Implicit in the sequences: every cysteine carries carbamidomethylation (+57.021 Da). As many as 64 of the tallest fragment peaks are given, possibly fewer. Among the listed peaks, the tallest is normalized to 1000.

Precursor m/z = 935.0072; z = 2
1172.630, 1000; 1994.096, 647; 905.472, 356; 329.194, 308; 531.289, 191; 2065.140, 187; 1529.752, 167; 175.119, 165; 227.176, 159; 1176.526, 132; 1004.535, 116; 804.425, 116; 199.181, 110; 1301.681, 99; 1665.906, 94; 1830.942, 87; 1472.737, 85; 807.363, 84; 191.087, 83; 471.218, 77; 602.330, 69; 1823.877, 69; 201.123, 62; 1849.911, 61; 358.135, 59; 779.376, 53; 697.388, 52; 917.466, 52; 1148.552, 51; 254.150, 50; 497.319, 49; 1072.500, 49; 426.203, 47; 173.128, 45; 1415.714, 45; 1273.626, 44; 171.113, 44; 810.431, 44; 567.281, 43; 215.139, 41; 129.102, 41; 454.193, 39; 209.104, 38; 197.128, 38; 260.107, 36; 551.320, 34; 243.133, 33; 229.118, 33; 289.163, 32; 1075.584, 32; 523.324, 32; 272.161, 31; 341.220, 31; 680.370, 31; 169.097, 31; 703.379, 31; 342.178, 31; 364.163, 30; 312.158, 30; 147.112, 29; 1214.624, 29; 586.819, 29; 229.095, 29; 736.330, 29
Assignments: y12 1172.63, y9 905.47, y5 531.29, y16 1529.75, y1 175.12, b2 227.18, y10 1004.54, y8 804.43, a2 199.18, y13 1301.68, y15 1472.74, y6 602.33, VT internal 201.12, GGNE internal 358.14, b7 697.39, AVT-H2O internal 254.15, VT-CO internal 173.13, y14 1415.71, LG internal 171.11, b6-NH3 551.32, y11 1075.58, AVT internal 272.16, LLGG internal 341.22, b7-NH3 680.37, PA internal 169.10, y7 703.38, LGGN internal 342.18, y12 2+ 586.82, GGN internal 229.10
Sequences that fit:
* LLLGGNEPAVTTTAPTGTR (confidence 0.99)
Modifications: none
Chemical formula: C80H137N23O28
Theoretical neutral mass: 1868.0003 Da
Matched intensity: 54%
Taxon: Streptomyces rimosus
Measured neutral mass: 1868.000 Da
Specificity: one end was not made by the enzyme
Order taken from the database: P15-T18

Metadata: Organism of origin: Streptomyces rimosus subsp. rimosus. The sample: material: cells. The proteins had been digested by trypsin. Spectra from Q Exactive HF. Processing: isotope clusters collapsed and converted to charge 1; other peaks left as measured.